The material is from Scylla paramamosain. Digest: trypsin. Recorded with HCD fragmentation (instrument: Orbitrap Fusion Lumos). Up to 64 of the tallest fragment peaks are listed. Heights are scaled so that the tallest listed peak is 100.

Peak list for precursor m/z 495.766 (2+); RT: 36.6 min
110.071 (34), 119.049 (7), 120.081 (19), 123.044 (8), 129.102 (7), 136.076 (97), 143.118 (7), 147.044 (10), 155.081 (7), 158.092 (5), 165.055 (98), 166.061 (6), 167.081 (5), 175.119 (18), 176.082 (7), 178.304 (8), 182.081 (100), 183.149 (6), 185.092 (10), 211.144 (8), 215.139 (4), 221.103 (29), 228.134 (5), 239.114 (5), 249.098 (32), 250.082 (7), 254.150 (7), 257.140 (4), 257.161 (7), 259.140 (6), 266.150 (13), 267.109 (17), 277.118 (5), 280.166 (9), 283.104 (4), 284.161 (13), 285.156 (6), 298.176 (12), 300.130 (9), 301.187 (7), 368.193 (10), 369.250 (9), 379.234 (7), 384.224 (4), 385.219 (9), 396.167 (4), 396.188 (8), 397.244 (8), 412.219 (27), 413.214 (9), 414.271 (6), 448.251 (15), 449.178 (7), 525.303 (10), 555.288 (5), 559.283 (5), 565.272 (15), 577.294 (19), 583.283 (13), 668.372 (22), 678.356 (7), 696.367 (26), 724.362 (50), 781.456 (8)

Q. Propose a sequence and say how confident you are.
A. IPSVQGGGIY
Est. probability: 0.99
Runners-up: none

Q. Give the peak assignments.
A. 182.081 -> y1; 211.144 -> b2; 298.176 -> b3; 397.244 -> b4; 525.303 -> b5; 696.367 -> b8; 280.166 -> b3-H2O; 379.234 -> b4-H2O; 678.356 -> b8-H2O; 183.149 -> a2; 369.250 -> a4; 668.372 -> a8; 228.134 -> GGI internal; 266.150 -> PSV-H2O internal; 284.161 -> PSV internal; 285.156 -> VQG internal; 300.130 -> QGGG internal; 412.219 -> PSVQ internal; 136.076 -> imm. Y

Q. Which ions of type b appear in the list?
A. b2, b3, b4, b5 and b8.